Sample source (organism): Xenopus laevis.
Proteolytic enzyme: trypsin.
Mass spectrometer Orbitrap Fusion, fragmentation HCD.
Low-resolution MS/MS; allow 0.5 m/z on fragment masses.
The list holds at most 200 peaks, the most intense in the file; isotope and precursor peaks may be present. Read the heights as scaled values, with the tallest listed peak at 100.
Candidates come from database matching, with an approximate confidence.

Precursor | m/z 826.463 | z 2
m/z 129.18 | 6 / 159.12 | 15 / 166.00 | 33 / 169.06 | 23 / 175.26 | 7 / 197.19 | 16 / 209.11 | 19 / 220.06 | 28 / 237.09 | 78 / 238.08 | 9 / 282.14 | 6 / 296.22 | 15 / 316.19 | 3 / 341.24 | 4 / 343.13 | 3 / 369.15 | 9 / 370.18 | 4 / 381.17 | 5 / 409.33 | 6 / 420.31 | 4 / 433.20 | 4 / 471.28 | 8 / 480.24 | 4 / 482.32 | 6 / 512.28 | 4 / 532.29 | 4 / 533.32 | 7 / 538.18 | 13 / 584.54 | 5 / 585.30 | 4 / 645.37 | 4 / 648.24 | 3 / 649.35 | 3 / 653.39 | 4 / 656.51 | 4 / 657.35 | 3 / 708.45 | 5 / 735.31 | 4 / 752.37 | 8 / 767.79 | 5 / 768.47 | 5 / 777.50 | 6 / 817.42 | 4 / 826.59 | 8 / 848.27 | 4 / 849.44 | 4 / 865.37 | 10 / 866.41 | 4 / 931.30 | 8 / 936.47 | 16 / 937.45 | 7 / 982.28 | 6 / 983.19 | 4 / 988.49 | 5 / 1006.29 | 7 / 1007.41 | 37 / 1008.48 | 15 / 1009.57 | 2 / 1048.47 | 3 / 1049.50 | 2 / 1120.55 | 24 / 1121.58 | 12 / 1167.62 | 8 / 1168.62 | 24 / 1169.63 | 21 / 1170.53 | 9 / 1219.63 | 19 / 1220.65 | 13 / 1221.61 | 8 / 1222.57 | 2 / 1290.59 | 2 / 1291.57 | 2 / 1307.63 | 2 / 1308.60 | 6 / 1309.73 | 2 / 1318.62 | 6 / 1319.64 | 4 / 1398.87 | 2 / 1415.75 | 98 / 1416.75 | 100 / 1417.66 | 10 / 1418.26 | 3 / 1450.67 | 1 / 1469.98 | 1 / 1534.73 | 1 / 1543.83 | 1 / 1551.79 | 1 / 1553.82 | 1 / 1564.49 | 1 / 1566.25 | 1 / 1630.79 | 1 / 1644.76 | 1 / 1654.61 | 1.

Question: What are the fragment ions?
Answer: 538.18 = y_4; 653.39 = y_5; 752.37 = y_6; 865.37 = y_7; 936.47 = y_8; 1007.41 = y_9; 1120.55 = y_10; 1219.63 = y_11; 1318.62 = y_12; 1415.75 = y_13; 708.45 = y_13++; 237.09 = b_2; 532.29 = b_5; 645.37 = b_6; 735.31 = y_6-NH3; 220.06 = b_2-NH3; 316.19 = b_3-H2O; 209.11 = a_2; 817.42 = prec-H2O++; 866.41 = y_7 isotope; 937.45 = y_8 isotope; 1008.48 = y_9 isotope; 1121.58 = y_10 isotope; 1220.65 = y_11 isotope; 1319.64 = y_12 isotope; 1416.75 = y_13 isotope

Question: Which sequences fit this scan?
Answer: VHPVVLAAIVDSFER
Conf.: high

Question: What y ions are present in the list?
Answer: y4, y5, y6, y7, y8, y9, y10, y11, y12 and y13.

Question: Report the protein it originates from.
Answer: Eukaryotic translation initiation factor 3 subunit F (EIF3F, A0A248RGK4), residues 22 to 36; number of other genes with the same peptide: 3.

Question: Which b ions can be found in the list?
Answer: b2, b5 and b6.

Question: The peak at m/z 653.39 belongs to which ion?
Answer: m/z 653.39: y_5, the last 5 residues (DSFER), charge 1+.